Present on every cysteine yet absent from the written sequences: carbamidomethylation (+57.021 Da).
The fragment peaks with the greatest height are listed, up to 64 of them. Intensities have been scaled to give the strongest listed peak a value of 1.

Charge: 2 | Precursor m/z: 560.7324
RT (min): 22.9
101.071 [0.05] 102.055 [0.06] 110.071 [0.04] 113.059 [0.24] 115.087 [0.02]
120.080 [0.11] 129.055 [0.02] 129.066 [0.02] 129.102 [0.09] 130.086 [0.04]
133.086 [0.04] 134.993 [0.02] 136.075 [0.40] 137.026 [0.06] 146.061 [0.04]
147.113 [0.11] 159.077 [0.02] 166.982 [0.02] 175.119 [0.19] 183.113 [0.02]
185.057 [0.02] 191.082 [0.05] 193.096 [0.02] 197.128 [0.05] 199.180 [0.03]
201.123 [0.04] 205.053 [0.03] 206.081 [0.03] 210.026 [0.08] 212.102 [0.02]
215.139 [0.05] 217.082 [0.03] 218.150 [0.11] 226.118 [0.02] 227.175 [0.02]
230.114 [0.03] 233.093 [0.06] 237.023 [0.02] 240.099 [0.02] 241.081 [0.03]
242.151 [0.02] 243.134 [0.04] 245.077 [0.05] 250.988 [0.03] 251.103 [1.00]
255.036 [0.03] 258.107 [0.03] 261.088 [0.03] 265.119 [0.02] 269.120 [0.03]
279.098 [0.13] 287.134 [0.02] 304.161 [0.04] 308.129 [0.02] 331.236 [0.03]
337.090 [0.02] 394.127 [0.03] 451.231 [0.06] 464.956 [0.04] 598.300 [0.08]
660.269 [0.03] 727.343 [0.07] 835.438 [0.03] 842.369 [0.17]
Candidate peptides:
#1 DYDEFFER 0.99
Mods: none | Theoretical neutral mass: 1119.4509 Da | Mass error: -0.6 ppm | Backbone bonds with an ion: 6 of 7 | Order taken from the database: D1-Y2
Identified fragments: 102.055 [immonium E], 120.080 [immonium F], 136.075 [immonium Y], 175.119 [y(1)], 217.082 [DE-CO internal], 245.077 [DE internal], 251.103 [a(2)], 261.088 [b(2)-H2O], 279.098 [b(2)], 287.134 [y(2)-NH3], 304.161 [y(2)], 394.127 [b(3)], 451.231 [y(3)], 598.300 [y(4)], 727.343 [y(5)], 842.369 [y(6)]

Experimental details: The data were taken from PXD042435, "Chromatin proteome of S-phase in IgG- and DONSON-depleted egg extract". The biological source of the sample is Xenopus laevis. The sample: material: egg extract replicating chromatin; fraction: band 04. The proteins had been digested by trypsin. The measurements were made on Orbitrap Fusion Lumos.